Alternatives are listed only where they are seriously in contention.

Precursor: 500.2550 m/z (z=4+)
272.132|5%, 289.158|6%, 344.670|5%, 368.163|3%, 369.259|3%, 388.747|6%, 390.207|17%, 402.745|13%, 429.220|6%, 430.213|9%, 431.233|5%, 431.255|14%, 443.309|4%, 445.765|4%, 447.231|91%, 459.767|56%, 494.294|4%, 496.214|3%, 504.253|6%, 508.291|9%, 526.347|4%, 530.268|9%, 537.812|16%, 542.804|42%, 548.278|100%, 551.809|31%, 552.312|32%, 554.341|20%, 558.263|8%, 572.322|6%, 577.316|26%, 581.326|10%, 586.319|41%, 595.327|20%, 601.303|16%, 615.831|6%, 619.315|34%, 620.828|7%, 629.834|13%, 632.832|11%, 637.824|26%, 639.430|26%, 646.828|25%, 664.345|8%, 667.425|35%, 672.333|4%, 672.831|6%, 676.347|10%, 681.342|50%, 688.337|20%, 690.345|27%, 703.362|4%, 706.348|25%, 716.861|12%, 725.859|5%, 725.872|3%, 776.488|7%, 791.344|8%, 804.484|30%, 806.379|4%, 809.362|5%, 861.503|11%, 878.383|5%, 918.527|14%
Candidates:
* RVLGQLHGGPSSCSATGTNR - 99%
Modified residues: none
Chemical formula: C80H136N30O28S
Monoisotopic mass: 1996.9861 Da
Share of listed intensity explained: 83%
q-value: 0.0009
Protein match: Protease 1 (P15636)
Position in protein: 409-428
Measured neutral mass: 1996.991 Da
Interpreted peaks:
272.132|5% (y2-17), 289.158|6% (y2), 344.670|5% (y7-18^2+), 368.163|3% (unknown), 369.259|3% (b3), 388.747|6% (unknown), 390.207|17% (y3), 402.745|13% (b7^2+), 429.220|6% (y4-18), 430.213|9% (unknown), 431.233|5% (unknown), 431.255|14% (b8^2+), 443.309|4% (unknown), 445.765|4% (unknown), 447.231|91% (y4), 459.767|56% (b9^2+), 494.294|4% (unknown), 496.214|3% (unknown), 504.253|6% (unknown), 508.291|9% (b10^2+), 526.347|4% (a5), 530.268|9% (y5-18), 537.812|16% (unknown), 542.804|42% (b11-18^2+), 548.278|100% (y5), 551.809|31% (b11^2+), 552.312|32% (b11^2+ isotope), 554.341|20% (b5), 558.263|8% (unknown), 572.322|6% (unknown), 577.316|26% (unknown), 581.326|10% (unknown), 586.319|41% (b12-18^2+), 595.327|20% (b12^2+), 601.303|16% (y6-18), 615.831|6% (unknown), 619.315|34% (y6), 620.828|7% (unknown), 629.834|13% (unknown), 632.832|11% (unknown), 637.824|26% (b13-18^2+), 639.430|26% (a6), 646.828|25% (b13^2+), 664.345|8% (unknown), 667.425|35% (b6), 672.333|4% (unknown), 672.831|6% (unknown), 676.347|10% (unknown), 681.342|50% (b14-18^2+), 688.337|20% (y7-18), 690.345|27% (b14^2+), 703.362|4% (unknown), 706.348|25% (y7), 716.861|12% (b15-18^2+), 725.859|5% (b15^2+), 725.872|3% (unknown), 776.488|7% (a7), 791.344|8% (y8-18), 804.484|30% (b7), 806.379|4% (unknown), 809.362|5% (y8), 861.503|11% (b8), 878.383|5% (y9-18), 918.527|14% (b9)

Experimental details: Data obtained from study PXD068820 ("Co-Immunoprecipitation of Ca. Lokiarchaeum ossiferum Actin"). The sample originates from Candidatus Lokiarchaeum ossiferum. Protein digestion was performed with trypsin. The data come from timsTOF HT.